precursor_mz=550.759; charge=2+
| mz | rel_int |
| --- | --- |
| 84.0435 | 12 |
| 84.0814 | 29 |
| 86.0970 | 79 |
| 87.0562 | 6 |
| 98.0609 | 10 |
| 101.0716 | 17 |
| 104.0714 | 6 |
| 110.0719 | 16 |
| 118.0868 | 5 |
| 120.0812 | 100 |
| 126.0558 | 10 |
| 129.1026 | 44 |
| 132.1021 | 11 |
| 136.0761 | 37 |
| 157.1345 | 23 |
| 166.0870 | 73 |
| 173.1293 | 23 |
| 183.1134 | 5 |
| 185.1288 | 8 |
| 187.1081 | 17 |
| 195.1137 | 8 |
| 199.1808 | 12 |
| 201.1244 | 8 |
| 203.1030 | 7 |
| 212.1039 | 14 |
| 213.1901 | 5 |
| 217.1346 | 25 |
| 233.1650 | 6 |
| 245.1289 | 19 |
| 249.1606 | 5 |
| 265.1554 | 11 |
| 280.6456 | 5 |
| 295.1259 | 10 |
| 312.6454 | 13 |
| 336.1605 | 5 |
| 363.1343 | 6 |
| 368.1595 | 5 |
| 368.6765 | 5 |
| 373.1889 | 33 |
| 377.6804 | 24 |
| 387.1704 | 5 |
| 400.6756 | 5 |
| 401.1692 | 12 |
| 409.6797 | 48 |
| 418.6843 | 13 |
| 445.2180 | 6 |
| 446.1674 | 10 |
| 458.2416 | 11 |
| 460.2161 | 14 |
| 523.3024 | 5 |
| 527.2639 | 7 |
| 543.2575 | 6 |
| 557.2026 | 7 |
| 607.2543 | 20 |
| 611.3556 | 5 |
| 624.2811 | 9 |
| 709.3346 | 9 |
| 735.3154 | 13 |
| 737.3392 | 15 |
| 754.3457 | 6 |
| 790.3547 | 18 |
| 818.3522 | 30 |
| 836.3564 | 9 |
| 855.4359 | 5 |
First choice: PFQSM[Oxidation]QTVF [very strong]
Modifications: oxidation on M5
Molecular formula: C50H73N11O15S
Cleavages seen: 7 of 8
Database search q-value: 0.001
Source protein: Caprin-1 (CAPRIN1, Q14444)
Protein positions: 512-520
Protein's organism: Homo sapiens
Ions assigned:
mz,ion
84.04,Imm-Q-NH3
101.07,Imm-Q
120.08,Imm-F
166.09,y1
217.13,a2
245.13,b2
265.16,y2
363.13,int QSM[Oxidation]
373.19,b3
460.22,b4
543.26,b5-CH4SO
607.25,b5
624.28,y5-NH3
735.32,b6
818.35,b7-H2O
836.36,b7

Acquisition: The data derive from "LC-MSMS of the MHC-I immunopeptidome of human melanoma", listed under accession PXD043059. The analysed material came from Homo sapiens. Sample details: extract: MHC class I immunoprecipitated peptides. No enzymatic digestion preceded the measurement of these peptides. Measured on orbitrap.